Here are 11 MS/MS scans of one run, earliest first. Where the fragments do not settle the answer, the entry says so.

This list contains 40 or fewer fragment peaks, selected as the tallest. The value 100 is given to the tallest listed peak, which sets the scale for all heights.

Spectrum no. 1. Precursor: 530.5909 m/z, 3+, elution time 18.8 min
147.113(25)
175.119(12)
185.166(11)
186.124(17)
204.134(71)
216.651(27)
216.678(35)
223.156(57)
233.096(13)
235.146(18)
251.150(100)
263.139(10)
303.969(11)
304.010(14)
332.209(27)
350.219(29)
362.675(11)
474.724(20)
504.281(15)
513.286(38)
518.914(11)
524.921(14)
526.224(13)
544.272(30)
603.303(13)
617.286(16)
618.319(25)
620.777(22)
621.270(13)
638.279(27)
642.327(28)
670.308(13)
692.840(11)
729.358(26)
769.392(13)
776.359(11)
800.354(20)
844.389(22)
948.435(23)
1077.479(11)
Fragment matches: 147.113: y1 +K; 204.134: y2 +G; 504.281: y4 +K(cam)D; 618.319: y5 +N; 948.435: y8 +SDQ; 474.724: y8 2+; 1077.479: y9 +E; 620.777: y10 2+ +Y; 670.308: y11 2+ +V; 251.150: b2 +HL; 350.219: b3 +V; 513.286: b4 +Y; 642.327: b5 +E; 729.358: b6 +S; 844.389: b7 +D; 186.124: y2-H2O; 332.209: b3-H2O; 223.156: a2; 524.921: precursor-NH3 3+; 235.146: int. VY-CO; 263.139: int. VY
Call: HLVYESDQNK(cam)DGK
Confidence: 70%

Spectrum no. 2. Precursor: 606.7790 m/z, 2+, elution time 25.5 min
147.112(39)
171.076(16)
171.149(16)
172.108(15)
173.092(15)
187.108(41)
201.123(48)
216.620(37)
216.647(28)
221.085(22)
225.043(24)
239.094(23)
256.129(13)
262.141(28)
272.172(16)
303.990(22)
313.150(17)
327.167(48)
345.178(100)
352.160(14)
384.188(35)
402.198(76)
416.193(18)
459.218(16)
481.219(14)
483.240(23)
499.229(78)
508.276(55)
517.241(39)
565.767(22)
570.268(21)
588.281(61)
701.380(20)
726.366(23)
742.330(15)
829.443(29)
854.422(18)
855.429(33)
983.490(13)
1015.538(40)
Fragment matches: 147.112: y1 +K; 262.141: y2 +D; 742.330: y6; 855.429: y7 +I; 983.490: y8 +Q; 483.240: y8-H2O 2+
Call: NN(deam)QIDHIDDK
Confidence: 55%
Alternatives: N(deam)NQIDHIDDK (confidence 5%)
The fragments leave the site open.

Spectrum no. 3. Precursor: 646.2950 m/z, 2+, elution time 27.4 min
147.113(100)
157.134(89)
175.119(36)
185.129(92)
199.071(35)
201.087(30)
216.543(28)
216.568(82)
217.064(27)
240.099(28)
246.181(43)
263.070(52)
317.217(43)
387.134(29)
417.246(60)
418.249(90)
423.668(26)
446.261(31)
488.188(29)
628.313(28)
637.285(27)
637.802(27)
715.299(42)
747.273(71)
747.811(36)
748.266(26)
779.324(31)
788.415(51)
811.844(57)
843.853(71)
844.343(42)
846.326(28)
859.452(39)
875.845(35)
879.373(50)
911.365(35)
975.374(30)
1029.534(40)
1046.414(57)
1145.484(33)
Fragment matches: 147.113: y1 +K; 246.181: y2 +V; 317.217: y3 +A; 446.261: y4 +E; 788.415: y7 +NEV; 859.452: y8 +A; 1029.534: y10 +ST(-h2o); 263.070: b2 +M(ox)D; 747.273: b7; 846.326: b8 +V; 975.374: b9 +E; 1046.414: b10 +A; 1145.484: b11 +V; 199.071: b2-CH4SO; 637.285: precursor-H2O 2+
Call: M(ox)DST(-h2o)ANEVEAVK
Confidence: 55%
Alternatives: M(ox)DS(-h2o)TANEVEAVK (confidence 35%)
The fragments leave the site open.

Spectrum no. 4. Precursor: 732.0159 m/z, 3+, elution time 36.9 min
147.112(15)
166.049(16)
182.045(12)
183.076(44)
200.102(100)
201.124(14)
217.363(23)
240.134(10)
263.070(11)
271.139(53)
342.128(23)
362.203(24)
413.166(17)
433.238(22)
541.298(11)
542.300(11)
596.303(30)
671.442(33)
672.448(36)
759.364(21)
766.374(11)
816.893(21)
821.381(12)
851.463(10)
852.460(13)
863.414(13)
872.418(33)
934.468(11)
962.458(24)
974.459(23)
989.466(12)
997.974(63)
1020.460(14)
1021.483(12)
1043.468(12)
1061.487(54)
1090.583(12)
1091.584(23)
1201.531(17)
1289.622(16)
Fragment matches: 147.112: y1 +K; 362.203: y3 +SQ; 433.238: y4 +A; 596.303: y5 +Y; 759.364: y6 +Y; 974.459: y8 +TN; 1061.487: y9 +S; 766.374: y13 2+; 816.893: y14 2+ +T; 962.458: y16 2+ +YQ; 997.974: y17 2+ +A; 200.102: b2 +AQ; 271.139: b3 +A; 1020.460: b9; 1043.468: y9-H2O; 989.466: y17-NH3 2+; 183.076: b2-NH3; 201.124: int. IS
Call: AQAYQTGK(cam)DISTNYYASQK
Confidence: 70%

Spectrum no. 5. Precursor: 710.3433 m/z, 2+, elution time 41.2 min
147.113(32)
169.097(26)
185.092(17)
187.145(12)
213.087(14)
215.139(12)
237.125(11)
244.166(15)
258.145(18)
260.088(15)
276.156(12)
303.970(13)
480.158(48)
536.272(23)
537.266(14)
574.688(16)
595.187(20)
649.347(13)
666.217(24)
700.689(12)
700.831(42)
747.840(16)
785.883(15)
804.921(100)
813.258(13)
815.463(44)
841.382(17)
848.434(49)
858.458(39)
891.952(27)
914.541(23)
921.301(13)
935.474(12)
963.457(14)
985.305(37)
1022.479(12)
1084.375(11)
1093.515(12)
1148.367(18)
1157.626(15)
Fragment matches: 147.113: y1 +K; 276.156: y2 +E; 935.474: y8; 1022.479: y9 +S; 1093.515: y10 +A; 258.145: y2-H2O; 700.831: precursor-H2O 2+
Call: MPPASMRPSTSEK selected as M+1
Confidence: 75%

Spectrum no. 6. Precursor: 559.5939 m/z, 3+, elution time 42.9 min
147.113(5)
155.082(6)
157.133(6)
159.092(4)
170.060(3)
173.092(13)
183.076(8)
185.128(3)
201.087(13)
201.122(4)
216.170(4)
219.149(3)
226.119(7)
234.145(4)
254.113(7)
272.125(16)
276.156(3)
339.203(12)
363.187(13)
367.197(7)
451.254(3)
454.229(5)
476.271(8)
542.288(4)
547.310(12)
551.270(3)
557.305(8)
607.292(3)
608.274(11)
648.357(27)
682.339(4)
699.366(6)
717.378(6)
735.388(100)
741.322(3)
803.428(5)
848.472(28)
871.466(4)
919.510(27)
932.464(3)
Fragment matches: 147.113: y1 +K; 234.145: y2 +S; 608.274: y5 +VC(cam)N(deam); 741.322: b7
Call: FNAHGDVNTIVC(cam)N(deam)SK
Confidence: 40%
Alternatives: FNAHGDVN(deam)TIVC(cam)NSK (confidence 10%)
The fragments leave the site open.

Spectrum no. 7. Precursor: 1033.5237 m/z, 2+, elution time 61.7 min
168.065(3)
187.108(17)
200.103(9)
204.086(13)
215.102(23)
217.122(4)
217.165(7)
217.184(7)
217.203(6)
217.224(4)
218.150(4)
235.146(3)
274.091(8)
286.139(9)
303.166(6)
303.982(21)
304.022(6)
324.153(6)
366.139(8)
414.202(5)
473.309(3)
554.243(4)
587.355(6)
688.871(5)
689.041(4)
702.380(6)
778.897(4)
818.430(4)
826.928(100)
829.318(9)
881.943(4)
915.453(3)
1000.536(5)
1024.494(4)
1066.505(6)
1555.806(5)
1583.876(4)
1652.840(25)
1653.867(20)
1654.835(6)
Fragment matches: 218.150: y2 +AK; 473.309: y5 +AAL; 587.355: y6 +N; 702.380: y7 +N(deam); 1000.536: y10 +NLA; 1555.806: y15; 1652.840: y16 +P; 826.928: y16 2+; 215.102: b2 +DV; 286.139: b3 +A; 414.202: b4 +Q; 1066.505: b10; 818.430: y16-NH3 2+; 881.943: y17-H2O 2+; 187.108: a2; 200.103: int. AQ; 324.153: int. PPE; 554.243: int. PPETE
Call: DVAQPPETEVNLAN(deam)NAALAK
Confidence: 85%
Alternatives: DVAQPPETEVNLANN(deam)AALAK (confidence 5%)
The fragments leave the site open.
Mods: deamidation on N14
Error: +0.0 ppm

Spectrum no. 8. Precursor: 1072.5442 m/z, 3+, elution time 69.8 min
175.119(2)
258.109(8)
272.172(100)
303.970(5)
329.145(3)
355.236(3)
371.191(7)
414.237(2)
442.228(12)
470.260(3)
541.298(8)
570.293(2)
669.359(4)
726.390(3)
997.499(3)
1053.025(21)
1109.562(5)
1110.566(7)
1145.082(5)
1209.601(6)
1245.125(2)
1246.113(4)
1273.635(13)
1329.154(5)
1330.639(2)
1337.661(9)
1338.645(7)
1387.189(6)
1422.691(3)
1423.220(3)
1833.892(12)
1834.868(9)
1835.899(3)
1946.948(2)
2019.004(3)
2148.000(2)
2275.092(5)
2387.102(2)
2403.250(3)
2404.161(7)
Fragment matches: 175.119: y1 +R; 272.172: y2 +P; 1053.025: y20 2+; 1109.562: y21 2+ +I; 1145.082: y22 2+ +A; 1209.601: y23 2+ +E; 1245.125: y24 2+ +A; 1273.635: y25 2+ +G; 1337.661: y26 2+ +Q; 1387.189: y27 2+ +V; 258.109: b3 +ADA; 371.191: b4 +L; 442.228: b5 +A; 541.298: b6 +V; 669.359: b7 +Q; 997.499: b11; 1110.566: b12 +I; 1338.645: y12-NH3; 1329.154: y26-NH3 2+; 414.237: a5; 329.145: int. GAEA; 355.236: int. ALAV
Call: ADALAVQGAEAIPVQGAEAPDNQRAEALADPR selected as M+1
Confidence: 90%
Mods: none

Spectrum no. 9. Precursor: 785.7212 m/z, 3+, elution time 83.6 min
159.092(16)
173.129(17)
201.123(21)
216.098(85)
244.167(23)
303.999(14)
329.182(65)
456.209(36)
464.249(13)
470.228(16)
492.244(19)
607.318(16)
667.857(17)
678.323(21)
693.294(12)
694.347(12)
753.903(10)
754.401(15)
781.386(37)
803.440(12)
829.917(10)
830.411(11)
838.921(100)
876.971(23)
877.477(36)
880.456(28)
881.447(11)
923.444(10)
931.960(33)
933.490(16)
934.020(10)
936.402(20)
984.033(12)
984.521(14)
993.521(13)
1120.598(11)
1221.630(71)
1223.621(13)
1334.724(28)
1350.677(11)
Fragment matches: 244.167: y2 +PK; 607.318: y5 +PEH; 694.347: y6 +S; 781.386: y7 +S; 880.456: y8 +V; 993.521: y9 +L; 1221.630: y11 +PM; 1350.677: y12 +E; 838.921: y16 2+; 931.960: y17 2+ +W; 216.098: b2 +TN; 329.182: b3 +L; 492.244: b4 +Y; 678.323: b5 +W; 829.917: y16-H2O 2+; 830.411: y16-NH3 2+; 923.444: y17-NH3 2+; 464.249: a4; 456.209: int. PGTAE; 159.092: imm. W
Call: TNLYWPGTAEPMLVSSPEHPK selected as M+1
Confidence: 99%
Mods: none

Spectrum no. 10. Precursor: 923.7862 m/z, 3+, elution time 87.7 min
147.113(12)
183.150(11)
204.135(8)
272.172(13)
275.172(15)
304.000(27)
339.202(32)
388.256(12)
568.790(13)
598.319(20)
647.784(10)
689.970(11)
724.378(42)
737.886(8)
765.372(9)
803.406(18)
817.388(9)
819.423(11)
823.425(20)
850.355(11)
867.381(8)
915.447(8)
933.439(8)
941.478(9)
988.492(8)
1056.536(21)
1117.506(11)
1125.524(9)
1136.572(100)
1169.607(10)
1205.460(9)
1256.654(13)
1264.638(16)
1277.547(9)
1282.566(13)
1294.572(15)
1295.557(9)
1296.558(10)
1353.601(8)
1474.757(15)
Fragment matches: 724.378: y6; 1136.572: y10; 568.790: y10 2+; 1264.638: y11 +Q; 1474.757: y13 +PL; 737.886: y13 2+; 867.381: b9; 1294.572: b13; 647.784: b13 2+; 850.355: b9-NH3; 1117.506: b12-NH3; 1277.547: b13-NH3; 339.202: int. PLQ
Call: QAGSHAPM(ox)APVAC(cam)PLQPVTDPFAFSR selected as M+1
Confidence: 45%
Alternatives: QAGSHAP(ox)MAPVAC(cam)PLQPVTDPFAFSR selected as M+1 (confidence 15%)
The fragments leave the site open.

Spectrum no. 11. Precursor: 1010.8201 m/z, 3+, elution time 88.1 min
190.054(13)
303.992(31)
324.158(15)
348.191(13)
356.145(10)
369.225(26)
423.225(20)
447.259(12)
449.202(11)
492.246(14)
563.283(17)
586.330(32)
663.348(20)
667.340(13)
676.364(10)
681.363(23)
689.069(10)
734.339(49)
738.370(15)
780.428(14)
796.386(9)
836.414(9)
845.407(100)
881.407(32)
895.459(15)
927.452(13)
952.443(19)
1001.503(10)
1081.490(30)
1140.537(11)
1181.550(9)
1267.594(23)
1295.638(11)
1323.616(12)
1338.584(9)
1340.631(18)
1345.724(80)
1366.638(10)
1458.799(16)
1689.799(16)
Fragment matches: 734.339: y6; 881.407: y7 +F; 952.443: y8 +A; 1081.490: y9 +E; 1267.594: y11 +SV; 1366.638: y12 +V; 1689.799: y15 +PPE; 845.407: y15 2+; 927.452: b9; 1140.537: b11 +NV; 1340.631: b13 +EA; 1323.616: b13-NH3; 324.158: int. PPE; 356.145: int. PEE; 423.225: int. PPEV; 667.340: int. PQVNVE
Call: ASLDESPQVNVEAPPEVSVEAFPEETMK selected as M+1
Confidence: 90%
Mods: none

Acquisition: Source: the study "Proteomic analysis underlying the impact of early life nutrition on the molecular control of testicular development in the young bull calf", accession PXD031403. Taxonomy: Bos taurus. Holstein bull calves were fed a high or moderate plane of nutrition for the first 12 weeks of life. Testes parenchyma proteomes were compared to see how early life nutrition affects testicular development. Sample conditions: material: testes parenchyma. enzyme=trypsin. Acquisition: HCD on Q Exactive.